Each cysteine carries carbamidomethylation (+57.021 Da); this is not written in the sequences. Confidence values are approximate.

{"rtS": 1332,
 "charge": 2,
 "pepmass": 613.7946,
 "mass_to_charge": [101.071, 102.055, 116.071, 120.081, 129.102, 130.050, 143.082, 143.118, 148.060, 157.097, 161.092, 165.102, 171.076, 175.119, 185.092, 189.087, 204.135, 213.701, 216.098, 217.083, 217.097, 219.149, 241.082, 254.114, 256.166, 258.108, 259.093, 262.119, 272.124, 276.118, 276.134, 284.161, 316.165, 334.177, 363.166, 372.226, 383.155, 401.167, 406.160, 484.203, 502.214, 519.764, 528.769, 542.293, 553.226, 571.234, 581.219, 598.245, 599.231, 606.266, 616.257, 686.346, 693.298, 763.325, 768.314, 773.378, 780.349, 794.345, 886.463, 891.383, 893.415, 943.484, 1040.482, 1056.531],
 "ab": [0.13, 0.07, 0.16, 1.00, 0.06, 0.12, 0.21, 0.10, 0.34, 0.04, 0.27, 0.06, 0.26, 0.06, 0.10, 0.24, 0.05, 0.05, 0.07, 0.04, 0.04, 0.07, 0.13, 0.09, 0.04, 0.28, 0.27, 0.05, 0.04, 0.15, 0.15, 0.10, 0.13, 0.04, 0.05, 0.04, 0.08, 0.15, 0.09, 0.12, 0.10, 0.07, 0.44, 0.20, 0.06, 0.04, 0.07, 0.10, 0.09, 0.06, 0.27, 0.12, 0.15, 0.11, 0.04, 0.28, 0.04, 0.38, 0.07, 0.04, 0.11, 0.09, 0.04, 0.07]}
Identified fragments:
120.08	imm F
175.12	y1
254.11	internal-SSP-H2O
258.11	internal-TSS-H2O
272.12	internal-SSP
276.12	internal-TSS
316.17	b3-H2O
334.18	b3
606.27	y5
693.30	y6
794.35	y7
893.42	y8
1040.48	y9
What it could be:
1. VSFVTSSSPCR (95%)
PTMs: only the fixed ones
Calculated mass: 1225.5761 Da
Bonds covered: 6 of 10
Neutral mass: 1225.575 Da
Order taken from the database: V1-S2, S7-C10

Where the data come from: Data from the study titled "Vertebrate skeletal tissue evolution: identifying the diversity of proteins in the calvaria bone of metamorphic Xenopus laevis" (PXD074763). The sample analysed here came from Xenopus laevis. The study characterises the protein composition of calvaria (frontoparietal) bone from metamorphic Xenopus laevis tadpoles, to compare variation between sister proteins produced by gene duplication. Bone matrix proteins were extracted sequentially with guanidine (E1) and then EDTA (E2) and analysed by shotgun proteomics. Recorded for this sample: material: calvaria bone (frontoparietal); time: stage NF60 (metamorphic tadpole). Protease: trypsin. Peptides were fragmented with HCD and the spectra were recorded on Q Exactive HF-X.